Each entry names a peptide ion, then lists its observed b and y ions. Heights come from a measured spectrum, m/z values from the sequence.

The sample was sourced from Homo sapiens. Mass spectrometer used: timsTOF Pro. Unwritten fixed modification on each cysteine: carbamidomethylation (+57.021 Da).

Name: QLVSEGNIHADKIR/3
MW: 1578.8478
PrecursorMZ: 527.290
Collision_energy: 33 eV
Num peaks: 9
370.214 707 y6^2
416.298 556 y3
576.810 763 y10^2
602.362 716 y5
620.326 999 y11^2
739.421 858 y6
852.505 877 y7
1023.569 603 y9
1239.644 659 y11

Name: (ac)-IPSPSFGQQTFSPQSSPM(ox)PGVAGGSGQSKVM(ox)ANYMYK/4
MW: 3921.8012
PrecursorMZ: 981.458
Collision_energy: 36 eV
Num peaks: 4
395.184 912 y6^2
518.236 825 y8^2
524.271 999 b5
789.360 87 y6

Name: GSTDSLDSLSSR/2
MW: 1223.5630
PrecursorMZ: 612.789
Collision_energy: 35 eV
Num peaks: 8
349.183 400 y3
462.267 42 y4
549.299 446 y5
664.326 999 y6
676.278 479 b7
777.410 311 y7
864.442 209 y8
979.469 232 y9

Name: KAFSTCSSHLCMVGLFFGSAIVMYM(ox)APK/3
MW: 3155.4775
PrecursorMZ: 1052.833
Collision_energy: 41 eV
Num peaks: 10
348.163 77 b6^2
739.365 999 y13^2
756.342 620 y6
855.410 766 y7
987.457 775 b17^2
1151.545 336 b21^2
1183.585 956 y11
1201.079 431 b22^2
1266.599 740 b23^2
1330.653 500 y12